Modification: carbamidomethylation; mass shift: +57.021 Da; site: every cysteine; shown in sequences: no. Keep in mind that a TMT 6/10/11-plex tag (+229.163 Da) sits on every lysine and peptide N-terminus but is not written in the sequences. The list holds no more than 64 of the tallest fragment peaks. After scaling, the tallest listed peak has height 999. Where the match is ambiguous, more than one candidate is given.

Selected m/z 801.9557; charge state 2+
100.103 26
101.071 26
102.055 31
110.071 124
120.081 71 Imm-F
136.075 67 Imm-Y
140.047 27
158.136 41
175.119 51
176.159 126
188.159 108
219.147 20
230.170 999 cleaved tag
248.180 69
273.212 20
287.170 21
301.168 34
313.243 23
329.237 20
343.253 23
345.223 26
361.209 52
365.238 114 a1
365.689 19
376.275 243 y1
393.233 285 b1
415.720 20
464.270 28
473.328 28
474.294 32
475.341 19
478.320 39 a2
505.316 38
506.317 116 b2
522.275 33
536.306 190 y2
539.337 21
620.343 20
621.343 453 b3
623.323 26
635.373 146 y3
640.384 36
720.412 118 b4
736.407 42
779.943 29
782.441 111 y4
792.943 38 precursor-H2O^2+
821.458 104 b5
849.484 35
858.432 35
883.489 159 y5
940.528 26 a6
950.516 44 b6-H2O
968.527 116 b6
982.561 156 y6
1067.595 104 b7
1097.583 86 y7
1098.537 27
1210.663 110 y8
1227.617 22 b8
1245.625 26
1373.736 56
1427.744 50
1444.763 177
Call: YLDVTFVCK, firm, 99%
Elemental formula: C69[13C]8H121N13[15N]2O19S | Error: +4.7 ppm | Cleavages seen: 8 of 8 | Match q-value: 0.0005 | Protein: Macrophage mannose receptor 1-like (NEMVEDRAFT_v1g196785, A7RGD7) | Measured neutral mass: 1601.897 Da | Residues whose order the peaks leave open: none

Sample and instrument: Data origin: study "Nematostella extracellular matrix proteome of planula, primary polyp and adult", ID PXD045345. The sample material stems from Nematostella vectensis. enzyme=trypsin. Instrument | Q Exactive.